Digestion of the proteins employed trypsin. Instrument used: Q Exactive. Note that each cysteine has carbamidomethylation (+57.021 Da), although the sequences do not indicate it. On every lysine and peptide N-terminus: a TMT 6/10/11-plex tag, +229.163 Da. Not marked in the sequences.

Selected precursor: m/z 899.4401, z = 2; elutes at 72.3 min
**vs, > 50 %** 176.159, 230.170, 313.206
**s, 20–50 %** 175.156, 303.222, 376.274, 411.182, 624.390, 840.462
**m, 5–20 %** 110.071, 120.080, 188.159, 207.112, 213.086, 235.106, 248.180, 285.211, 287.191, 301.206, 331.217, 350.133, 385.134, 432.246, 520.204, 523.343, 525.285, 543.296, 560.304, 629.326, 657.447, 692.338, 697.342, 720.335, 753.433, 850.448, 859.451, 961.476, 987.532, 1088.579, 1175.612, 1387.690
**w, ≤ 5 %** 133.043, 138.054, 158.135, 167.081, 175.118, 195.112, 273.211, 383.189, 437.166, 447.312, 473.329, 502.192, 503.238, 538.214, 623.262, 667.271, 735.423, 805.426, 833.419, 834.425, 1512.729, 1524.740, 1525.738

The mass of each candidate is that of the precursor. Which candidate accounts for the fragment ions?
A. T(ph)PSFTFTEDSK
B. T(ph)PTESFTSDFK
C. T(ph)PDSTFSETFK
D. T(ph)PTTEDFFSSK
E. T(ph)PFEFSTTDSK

Choice C, T(ph)PDSTFSETFK.

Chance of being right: 0.99
Labelled peaks: 230.170 -> tag ion; 376.274 -> y1; 624.390 -> y3; 411.182 -> b1; 840.462 -> y5; 523.343 -> y2; 1387.690 -> y10; 753.433 -> y4; 1175.612 -> y8; 850.448 -> precursor-H3PO4^2; 987.532 -> y6; 525.285 -> b3-H3PO4; 120.080 -> imm(F); 1088.579 -> y7; 383.189 -> a1; 623.262 -> b3; 735.423 -> y4-H2O